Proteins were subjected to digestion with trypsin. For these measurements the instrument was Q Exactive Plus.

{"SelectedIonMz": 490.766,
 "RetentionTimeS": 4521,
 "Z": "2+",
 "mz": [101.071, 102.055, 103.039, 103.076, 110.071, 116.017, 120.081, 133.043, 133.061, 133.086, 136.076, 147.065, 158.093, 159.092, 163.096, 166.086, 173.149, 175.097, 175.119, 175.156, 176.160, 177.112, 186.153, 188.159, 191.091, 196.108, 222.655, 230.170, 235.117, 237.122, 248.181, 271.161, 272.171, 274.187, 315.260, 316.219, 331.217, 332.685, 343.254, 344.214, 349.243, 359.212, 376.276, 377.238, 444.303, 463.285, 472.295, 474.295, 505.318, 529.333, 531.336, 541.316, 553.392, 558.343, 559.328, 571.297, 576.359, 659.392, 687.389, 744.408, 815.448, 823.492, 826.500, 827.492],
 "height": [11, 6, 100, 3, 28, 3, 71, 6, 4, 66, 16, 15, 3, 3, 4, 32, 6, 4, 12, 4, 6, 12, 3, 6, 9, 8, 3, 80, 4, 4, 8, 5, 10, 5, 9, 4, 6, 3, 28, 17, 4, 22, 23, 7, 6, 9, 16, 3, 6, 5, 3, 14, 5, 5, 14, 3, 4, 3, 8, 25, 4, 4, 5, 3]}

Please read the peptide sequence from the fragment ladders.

Taking the precursor at m/z 490.766 with its charge of 2+, we get a neutral mass of 979.517 Da.

b series read N-terminus first; origin at a proton (1.007):
b1 359.212: +358.205 = E with the terminal +229.16
b2 472.295: +113.083 = L/I
b3 559.328: +87.033 = S
b4 687.389: +128.061 = Q
b5 744.408: +57.019 = G
b6 815.448: +71.040 = A
Delta mass, final b ion to full peptide (MH+ minus water): 147.07 = F

The peptide assignment is [TMT6plex]-EISQGAF, for which the calculated mass is 979.518 Da. The ladders do not distinguish L from I.

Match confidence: 98%
Identified fragments:
y1	166.09
y2	237.12
b1	359.21
b2	472.30
b3	559.33
b4	687.39
b5	744.41
b6	815.45
b3-H2O	541.32
a1	331.22
a2	444.30
a3	531.34
a4	659.39
imm Q	101.07
imm E	102.06
imm F	120.08
intact tag	230.17